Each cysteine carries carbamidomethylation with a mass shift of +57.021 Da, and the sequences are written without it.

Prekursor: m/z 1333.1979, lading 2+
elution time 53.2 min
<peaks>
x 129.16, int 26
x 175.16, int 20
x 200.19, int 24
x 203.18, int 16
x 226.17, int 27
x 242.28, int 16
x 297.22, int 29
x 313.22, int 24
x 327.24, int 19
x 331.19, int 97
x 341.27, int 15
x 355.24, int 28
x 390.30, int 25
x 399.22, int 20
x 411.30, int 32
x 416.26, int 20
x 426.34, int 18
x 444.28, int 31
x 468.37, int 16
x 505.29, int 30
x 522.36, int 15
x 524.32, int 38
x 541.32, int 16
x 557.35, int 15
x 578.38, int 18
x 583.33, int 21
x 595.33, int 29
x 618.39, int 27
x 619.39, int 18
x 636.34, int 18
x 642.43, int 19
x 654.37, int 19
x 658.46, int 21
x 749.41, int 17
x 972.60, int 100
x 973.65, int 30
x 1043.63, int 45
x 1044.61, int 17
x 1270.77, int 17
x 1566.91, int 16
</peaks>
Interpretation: MAQILDTTPQPAQNIAPSAVIDATAK, 90%
Molecular formula: C115H193N31O39S
Bonds covered: 11 of 25
From protein: UDP-3-O-(3-hydroxymyristoyl)glucosamine N-acyltransferase (lpxD, P65323)
Measured neutral mass: 2664.381 Da
Residues whose order the peaks leave open: M1-A2, D6-Q10, P11-Q13, N14-I15, P17-V20, A23-K26
Matched peaks: 972.60 y10 | 331.19 b3 | 1043.63 y11 | 444.28 b4 | 973.65 y10 M+1 | 505.29 y5 | 618.39 y6 | 129.16 y1-H2O | 390.30 y4 | 200.19 y2-H2O | 313.22 b3-H2O | 416.26 a4 | 175.16 a2 | 654.37 b6-H2O | 426.34 b4-H2O | 1270.77 y13 | 1044.61 y11 M+1 | 203.18 b2 | 1566.91 y16 | 557.35 b5

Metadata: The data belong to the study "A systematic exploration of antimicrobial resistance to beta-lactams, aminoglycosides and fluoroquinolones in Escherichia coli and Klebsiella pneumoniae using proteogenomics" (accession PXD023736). Organism of origin: Escherichia coli. Recorded for this sample: material: cell pellet; medium: Mueller-Hinton II broth; time: overnight culture. Protease for the digest: trypsin. The instrument in this experiment was Orbitrap Fusion Lumos; ions were fragmented by HCD. Fragment masses are of low resolution, good to about 0.5 m/z.